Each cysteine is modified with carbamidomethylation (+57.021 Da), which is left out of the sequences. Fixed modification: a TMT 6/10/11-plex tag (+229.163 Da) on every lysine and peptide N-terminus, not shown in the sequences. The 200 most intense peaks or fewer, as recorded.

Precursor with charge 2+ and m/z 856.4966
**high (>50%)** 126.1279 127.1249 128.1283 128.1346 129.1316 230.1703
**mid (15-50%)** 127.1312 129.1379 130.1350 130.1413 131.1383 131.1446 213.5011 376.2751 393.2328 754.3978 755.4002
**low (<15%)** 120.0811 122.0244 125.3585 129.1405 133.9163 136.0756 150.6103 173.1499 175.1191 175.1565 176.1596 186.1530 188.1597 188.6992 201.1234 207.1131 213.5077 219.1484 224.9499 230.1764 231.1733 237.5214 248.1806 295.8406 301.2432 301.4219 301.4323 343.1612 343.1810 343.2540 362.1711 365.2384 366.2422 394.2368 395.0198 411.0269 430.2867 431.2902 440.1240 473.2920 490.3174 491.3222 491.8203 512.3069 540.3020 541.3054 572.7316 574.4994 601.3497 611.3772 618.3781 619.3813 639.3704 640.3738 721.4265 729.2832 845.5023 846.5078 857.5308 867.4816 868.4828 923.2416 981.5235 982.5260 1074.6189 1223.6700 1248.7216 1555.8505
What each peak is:
* 230.17 = tag ion
* 128.13 = tag reporter
* 127.12 = tag reporter
* 129.13 = tag reporter
* 126.13 = tag reporter
* 128.13 = tag reporter
* 127.13 = tag reporter
* 129.14 = tag reporter
* 131.14 = tag reporter
* 131.14 = tag reporter
* 130.14 = tag reporter
* 130.14 = tag reporter
* 393.23 = b1
* 754.40 = b4
* 755.40 = b4 M+1
* 376.28 = y1
* 540.30 = b2
* 490.32 = y2
* 231.17 = tag ion M+1
* 365.24 = a1
* 394.24 = b1 M+1
* 541.31 = b2 M+1
* 982.53 = b6 M+1
* 981.52 = b6
* 618.38 = y3
* 639.37 = b3
* 120.08 = imm. F
* 845.50 = y5
* 362.17 = int. FVD
* 867.48 = b5
* 473.29 = y2-17
* 129.14 = tag reporter
* 343.16 = int. DIN
* 136.08 = imm. Y
* 491.32 = y2 M+1
* 846.51 = y5 M+1
* 640.37 = b3 M+1
* 619.38 = y3 M+1
* 512.31 = a2
* 601.35 = y3-17
* 611.38 = a3
* 366.24 = a1 M+1
Putative peptide: YFVDINIQNK (prob. 0.99)
Formula: C74[13C]8H128N16[15N]2O21
Intensity explained: 86%
Bond coverage: 9 of 9
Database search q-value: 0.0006
Precursor neutral mass: 1710.979 Da
Order not shown by the fragments: none

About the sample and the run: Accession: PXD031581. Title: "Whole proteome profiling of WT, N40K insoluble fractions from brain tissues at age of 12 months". The sample under study is from Mus musculus. Insoluble proteome of hippocampus from 12-month-old wild-type and N40K transgenic mice (splicing-related Alzheimer's disease model) was profiled to find protein changes in insoluble fractions. Samples were TMT-multiplexed and fractionated by basic pH reverse-phase chromatography before LC-MS/MS. Recorded for this sample: run type: fraction series; material: hippocampus; time: 12 months of age; extract: RIPA-insoluble fraction (8 M urea, 2% SDS); tmt mix: wild type and N40K transgenic; fraction: 28. The protease here was trypsin. Peptides were fragmented with HCD and the spectra were recorded on Q Exactive HF.